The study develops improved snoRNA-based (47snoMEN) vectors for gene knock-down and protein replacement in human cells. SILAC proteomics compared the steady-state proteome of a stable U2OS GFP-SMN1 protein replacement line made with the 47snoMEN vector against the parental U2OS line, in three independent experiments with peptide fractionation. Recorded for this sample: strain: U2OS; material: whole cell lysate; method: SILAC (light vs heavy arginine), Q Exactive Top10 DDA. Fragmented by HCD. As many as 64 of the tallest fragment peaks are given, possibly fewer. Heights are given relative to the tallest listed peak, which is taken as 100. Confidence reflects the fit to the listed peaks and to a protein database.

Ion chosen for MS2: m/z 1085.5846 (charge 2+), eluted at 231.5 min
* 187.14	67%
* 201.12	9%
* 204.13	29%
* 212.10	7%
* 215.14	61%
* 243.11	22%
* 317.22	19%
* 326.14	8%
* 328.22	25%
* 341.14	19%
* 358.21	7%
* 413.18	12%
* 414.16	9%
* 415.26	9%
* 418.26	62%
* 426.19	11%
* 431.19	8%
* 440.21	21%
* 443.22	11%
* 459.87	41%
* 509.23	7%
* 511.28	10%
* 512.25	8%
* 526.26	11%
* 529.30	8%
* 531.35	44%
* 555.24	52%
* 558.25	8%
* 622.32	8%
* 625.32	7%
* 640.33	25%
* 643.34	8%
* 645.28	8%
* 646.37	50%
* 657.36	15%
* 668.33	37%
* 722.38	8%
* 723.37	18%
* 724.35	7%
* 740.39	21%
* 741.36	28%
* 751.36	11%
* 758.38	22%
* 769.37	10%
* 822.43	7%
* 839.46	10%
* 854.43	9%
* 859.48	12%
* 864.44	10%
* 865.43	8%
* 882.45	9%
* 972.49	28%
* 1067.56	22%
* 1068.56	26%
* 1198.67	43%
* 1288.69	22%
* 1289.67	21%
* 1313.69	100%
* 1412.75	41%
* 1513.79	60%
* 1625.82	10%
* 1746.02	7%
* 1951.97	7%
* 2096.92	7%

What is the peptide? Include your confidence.
TILSNQTVDIPENVDITLKG - 0.99

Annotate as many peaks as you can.
204.13 (y2); 317.22 (y3); 418.26 (y4); 531.35 (y5); 646.37 (y6); 859.48 (y8); 1198.67 (y11); 1313.69 (y12); 1412.75 (y13); 1513.79 (y14); 215.14 (b2); 328.22 (b3); 415.26 (b4); 529.30 (b5); 657.36 (b6); 972.49 (b9); 511.28 (b5-H2O); 640.33 (b6-NH3); 740.39 (b7-H2O); 839.46 (b8-H2O); 1067.56 (b10-H2O); 1068.56 (b10-NH3); 187.14 (a2); 201.12 (int(LS)); 243.11 (int(NQ)); 341.14 (int(PEN)); 431.19 (int(SNQT)); 440.21 (int(PENV)); 443.22 (int(LSNQ)); 555.24 (int(PENVD)); 668.33 (int(PENVDI))

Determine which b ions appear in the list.
b2, b3, b4, b5, b6 and b9.

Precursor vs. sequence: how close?
We calculate m/z 1085.5837, so the error is +0.8 ppm.

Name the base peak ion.
m/z 1313.69, ion y12, the last 12 residues (DIPENVDITLKG), charge 1+.